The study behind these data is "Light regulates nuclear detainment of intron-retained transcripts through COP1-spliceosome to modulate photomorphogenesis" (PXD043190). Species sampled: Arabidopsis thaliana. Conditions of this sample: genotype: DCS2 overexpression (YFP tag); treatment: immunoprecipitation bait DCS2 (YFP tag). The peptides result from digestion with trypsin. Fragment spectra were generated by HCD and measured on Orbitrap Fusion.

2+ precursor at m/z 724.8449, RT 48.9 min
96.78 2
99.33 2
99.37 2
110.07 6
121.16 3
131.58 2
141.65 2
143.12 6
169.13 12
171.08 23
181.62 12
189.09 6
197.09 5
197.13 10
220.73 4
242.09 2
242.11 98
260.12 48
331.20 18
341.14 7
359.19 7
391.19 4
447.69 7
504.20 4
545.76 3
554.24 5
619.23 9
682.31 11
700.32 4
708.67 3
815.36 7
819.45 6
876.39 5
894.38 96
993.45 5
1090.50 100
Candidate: STAVPVPDQYDEK
How sure: 0.99
Modified residues: none | Precursor mass error: -5.4 ppm | Explained intensity: 87% | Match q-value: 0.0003 | From protein: (thale cress) hypothetical protein (At1g68220, A0A178W4G9) | Location: 30-42 | Neutral mass: 1447.675 Da | Residues whose order the peaks leave open: S1-T2, P7-D8, D11-K13
Annotation: 391.19 [y3], 554.24 [y4], 682.31 [y5], 894.38 [y7], 447.69 [y7²⁺], 993.45 [y8], 1090.50 [y9], 545.76 [y9²⁺], 189.09 [b2], 260.12 [b3], 359.19 [b4], 876.39 [y7-H2O], 171.08 [b2-H2O], 242.11 [b3-H2O], 331.20 [a4], 169.13 [int. VP-CO], 197.13 [int. VP], 341.14 [int. PDQ], 619.23 [int. PDQYD]